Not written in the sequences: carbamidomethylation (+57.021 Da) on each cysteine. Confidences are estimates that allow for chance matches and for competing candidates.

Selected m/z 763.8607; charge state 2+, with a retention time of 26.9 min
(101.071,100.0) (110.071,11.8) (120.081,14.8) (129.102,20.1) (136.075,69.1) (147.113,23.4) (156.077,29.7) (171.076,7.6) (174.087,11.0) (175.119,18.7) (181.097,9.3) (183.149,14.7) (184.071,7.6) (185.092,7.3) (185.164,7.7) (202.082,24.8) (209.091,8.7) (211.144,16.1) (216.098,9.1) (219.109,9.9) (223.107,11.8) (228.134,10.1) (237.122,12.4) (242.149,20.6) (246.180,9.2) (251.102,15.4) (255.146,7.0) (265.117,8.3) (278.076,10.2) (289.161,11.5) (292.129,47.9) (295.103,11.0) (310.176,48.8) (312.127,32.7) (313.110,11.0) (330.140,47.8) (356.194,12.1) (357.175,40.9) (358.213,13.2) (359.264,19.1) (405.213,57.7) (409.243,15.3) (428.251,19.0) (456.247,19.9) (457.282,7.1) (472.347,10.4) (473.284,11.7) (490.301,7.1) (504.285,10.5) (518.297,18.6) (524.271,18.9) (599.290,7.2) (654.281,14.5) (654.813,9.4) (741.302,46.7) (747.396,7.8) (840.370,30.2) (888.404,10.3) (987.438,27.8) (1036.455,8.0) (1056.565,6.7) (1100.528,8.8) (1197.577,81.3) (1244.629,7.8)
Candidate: NSQPLFVSGGDDYK, near certain, 99%
Elemental formula: C67H99N17O24
Monoisotopic mass: 1525.7049 Da
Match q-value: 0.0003
Observed mass: 1525.707 Da
Peak assignments: y(1) = 147.113; y(2) = 310.176; y(7) = 741.302; y(8) = 840.370; y(9) = 987.438; y(10) = 1100.528; y(11) = 1197.577; y(11)^2 = 599.290; b(2) = 202.082; b(3) = 330.140; y(1)-H2O = 129.102; y(12)-NH3^2 = 654.813; b(2)-H2O = 184.071; b(3)-H2O = 312.127; b(3)-NH3 = 313.110; a(2) = 174.087; internal PL-CO = 183.149; internal PL = 211.144; internal SQ = 216.098; internal PLF = 358.213; internal PLFV = 457.282; immonium Q = 101.071; immonium F = 120.081; immonium Y = 136.075

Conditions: The sample originates from Arabidopsis thaliana. Sample details: material: anthers; time: flower stage 12-15; genotype: wild type; extract: anti-FLAG immunoprecipitation. Digest: trypsin. Precursors were fragmented using HCD; instrument: LTQ.